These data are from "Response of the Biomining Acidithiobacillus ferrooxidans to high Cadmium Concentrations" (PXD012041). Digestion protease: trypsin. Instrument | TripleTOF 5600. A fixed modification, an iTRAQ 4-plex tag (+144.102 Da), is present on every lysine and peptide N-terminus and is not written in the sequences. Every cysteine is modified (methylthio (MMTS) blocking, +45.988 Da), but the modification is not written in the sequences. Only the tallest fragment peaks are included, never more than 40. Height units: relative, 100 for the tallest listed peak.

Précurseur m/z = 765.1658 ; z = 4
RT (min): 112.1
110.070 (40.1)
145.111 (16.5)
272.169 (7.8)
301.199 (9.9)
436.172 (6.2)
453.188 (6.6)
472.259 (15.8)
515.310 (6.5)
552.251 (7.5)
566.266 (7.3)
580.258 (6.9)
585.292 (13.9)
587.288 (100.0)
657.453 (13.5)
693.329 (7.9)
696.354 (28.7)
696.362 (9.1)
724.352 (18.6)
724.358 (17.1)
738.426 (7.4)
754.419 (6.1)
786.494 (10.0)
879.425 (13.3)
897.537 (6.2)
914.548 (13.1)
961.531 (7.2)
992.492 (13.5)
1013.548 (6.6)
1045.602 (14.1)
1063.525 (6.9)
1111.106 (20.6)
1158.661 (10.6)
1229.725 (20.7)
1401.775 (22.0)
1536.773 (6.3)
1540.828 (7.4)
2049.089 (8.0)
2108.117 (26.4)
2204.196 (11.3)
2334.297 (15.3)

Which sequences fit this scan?
VGGNDHLLGELNHRGDALMQELKPR, secure

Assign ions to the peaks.
272.169 is y2 +PR | 657.453 is y4 +LK | 786.494 is y5 +E | 914.548 is y6 +Q | 1045.602 is y7 +M | 1158.661 is y8 +L | 1229.725 is y9 +A | 1401.775 is y11 +GD | 961.531 is y15++ | 2108.117 is y17 +GE | 1111.106 is y18++ +L | 2334.297 is y19 +L | 301.199 is b2 +VG | 472.259 is b4 +GN | 587.288 is b5 +D | 724.352 is b6 +H | 897.537 is y6-NH3 | 1540.828 is y12-NH3 | 2204.196 is y18-NH3 | 1063.525 is b19-H2O++ | 696.354 is a6 | 110.070 is H immonium | 145.111 is whole tag

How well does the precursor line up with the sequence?
Calculated m/z 765.1618 implies an error of +5.2 ppm.